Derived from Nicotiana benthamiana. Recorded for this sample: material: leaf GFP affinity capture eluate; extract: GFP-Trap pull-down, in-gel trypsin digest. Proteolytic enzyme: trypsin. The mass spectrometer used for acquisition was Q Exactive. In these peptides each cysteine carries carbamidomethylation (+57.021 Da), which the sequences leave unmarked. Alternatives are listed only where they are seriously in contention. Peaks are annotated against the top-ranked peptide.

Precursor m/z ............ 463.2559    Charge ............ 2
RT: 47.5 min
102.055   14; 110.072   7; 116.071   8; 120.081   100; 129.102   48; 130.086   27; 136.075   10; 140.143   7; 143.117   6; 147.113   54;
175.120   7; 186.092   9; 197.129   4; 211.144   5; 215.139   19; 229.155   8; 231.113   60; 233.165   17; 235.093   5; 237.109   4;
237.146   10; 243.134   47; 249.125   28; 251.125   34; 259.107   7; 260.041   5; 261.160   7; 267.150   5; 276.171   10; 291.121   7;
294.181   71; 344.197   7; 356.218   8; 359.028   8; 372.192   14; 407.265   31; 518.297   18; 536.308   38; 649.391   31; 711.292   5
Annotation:
- a(1), 102.055
- imm F, 120.081
- y(1)-H2O, 129.102
- y(1)-NH3, 130.086
- y(1), 147.113
- IE-CO internal, 215.139
- FI-CO internal, 233.165
- IE internal, 243.134
- a(2), 249.125
- b(2)-H2O, 259.107
- FI internal, 261.160
- y(2)-H2O, 276.171
- y(2), 294.181
- IEI internal, 356.218
- b(3)-H2O, 372.192
- y(3), 407.265
- y(4)-H2O, 518.297
- y(4), 536.308
- y(5), 649.391
Sequence: EFIEIFK
Certainty: very high
Formula: C46H68N8O12; Precursor mass error: +1.7 ppm; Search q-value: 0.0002; Neutral mass: 924.497 Da; Stretches of unproven order: E1-F2